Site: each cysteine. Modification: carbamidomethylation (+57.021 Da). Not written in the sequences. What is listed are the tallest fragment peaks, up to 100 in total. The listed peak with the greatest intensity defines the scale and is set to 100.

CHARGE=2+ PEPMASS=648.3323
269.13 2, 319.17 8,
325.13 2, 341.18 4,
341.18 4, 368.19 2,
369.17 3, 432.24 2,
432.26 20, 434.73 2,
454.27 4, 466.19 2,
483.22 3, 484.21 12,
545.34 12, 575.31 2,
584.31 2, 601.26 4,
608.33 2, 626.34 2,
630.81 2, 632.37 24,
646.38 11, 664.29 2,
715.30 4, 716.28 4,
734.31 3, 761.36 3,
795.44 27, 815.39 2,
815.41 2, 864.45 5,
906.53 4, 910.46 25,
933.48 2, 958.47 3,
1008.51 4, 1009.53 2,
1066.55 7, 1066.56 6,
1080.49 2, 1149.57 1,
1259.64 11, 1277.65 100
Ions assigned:
- y3, 319.17
- y4, 432.26
- y5, 545.34
- y6, 632.37
- y7, 795.44
- y8, 910.46
- y9, 1009.53
- y10, 1066.55
- y11^2, 584.31
- b6, 664.29
- b3-H2O, 269.13
- b4-H2O, 368.19
- b4-NH3, 369.17
- b5-H2O, 483.22
- b5-NH3, 484.21
Best hit: QTGVDYSILSGR, 99%
Mods: none | Calculated mass: 1294.6517 Da | Precursor mass error: -1.3 ppm | Bond coverage: 9 of 11 | Neutral mass: 1294.650 Da | Order not fixed by the main ion series: S10-R12

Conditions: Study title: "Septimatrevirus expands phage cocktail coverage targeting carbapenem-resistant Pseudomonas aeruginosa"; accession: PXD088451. The digest was prepared with trypsin. Instrument: timsTOF HT.